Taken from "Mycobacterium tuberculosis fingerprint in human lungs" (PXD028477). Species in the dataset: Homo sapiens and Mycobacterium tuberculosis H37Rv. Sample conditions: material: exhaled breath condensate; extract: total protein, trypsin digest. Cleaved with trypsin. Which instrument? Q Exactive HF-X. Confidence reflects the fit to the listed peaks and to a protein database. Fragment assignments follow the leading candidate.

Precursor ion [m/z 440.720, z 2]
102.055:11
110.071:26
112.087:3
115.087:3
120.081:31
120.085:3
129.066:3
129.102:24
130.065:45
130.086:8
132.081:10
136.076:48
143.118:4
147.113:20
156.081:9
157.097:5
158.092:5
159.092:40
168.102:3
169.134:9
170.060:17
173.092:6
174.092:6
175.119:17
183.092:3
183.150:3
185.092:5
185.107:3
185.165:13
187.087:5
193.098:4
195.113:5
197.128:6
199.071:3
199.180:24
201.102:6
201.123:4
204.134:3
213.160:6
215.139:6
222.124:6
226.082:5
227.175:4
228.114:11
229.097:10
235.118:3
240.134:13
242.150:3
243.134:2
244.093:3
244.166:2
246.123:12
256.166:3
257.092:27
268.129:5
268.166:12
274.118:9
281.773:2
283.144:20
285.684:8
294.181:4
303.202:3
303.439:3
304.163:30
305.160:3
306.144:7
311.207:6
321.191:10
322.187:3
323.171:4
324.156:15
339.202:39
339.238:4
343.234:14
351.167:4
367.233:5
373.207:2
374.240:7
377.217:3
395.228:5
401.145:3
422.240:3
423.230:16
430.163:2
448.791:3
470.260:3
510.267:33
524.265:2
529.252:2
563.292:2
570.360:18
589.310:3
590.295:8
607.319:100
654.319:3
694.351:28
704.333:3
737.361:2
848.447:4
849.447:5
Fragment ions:
175.119 → y1+
322.187 → y2+
423.230 → y3+
510.267 → y4+
607.319 → y5+
304.163 → y5++
694.351 → y6+
274.118 → b2+
158.092 → y1-NH3+
305.160 → y2-NH3+
589.310 → y5-H2O+
590.295 → y5-NH3+
246.123 → a2+
112.087 → immonium R-NH3
120.081 → immonium F
159.092 → immonium W
Peptide call: WSPSTFR (99%)
Mods: none
Monoisotopic mass: 879.4239 Da
Matched intensity: 33%
Cleavages seen: 6 of 6
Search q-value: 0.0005
Source protein: Apolipoprotein C-IV (APOC4, P55056)
Residues: 73-79
Species: Homo sapiens
Termini: one end was not made by the enzyme
Order not fixed by the main ion series: none